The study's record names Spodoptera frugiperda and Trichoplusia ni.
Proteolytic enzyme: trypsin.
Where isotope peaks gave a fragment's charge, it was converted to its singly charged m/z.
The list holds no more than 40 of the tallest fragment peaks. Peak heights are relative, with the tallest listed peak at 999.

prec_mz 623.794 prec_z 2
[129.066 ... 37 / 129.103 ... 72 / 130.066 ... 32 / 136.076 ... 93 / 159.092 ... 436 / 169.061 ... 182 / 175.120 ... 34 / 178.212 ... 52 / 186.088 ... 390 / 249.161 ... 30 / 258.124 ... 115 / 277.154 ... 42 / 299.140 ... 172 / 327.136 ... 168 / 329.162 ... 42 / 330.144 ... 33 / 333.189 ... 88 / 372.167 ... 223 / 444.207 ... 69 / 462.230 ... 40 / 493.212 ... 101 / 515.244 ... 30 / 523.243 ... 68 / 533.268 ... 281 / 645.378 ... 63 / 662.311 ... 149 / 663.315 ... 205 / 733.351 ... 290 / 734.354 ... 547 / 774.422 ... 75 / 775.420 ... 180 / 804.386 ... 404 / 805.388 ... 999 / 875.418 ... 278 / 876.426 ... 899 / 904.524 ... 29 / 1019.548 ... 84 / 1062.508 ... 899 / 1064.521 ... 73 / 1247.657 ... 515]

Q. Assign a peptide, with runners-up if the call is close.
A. GQWAAAEAEASR, secure, 99%

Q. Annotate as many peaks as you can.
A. 175.120 = y1, 333.189 = y3, 462.230 = y4, 533.268 = y5, 662.311 = y6, 733.351 = y7, 804.386 = y8, 875.418 = y9, 186.088 = b2, 372.167 = b3, 169.061 = b2-NH3, 329.162 = int(WAA), 159.092 = imm. W

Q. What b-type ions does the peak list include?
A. b2 and b3.

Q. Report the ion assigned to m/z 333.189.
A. The ion observed at m/z 333.189 is y3. It represents the last 3 residues (ASR), charge 1+.

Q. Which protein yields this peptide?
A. Rac GTPase-activating protein 1-like (LOC113498709, A0A7E5W1X3, Trichoplusia ni), residues 51 to 62.

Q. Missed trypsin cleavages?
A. Missed cleavages: none.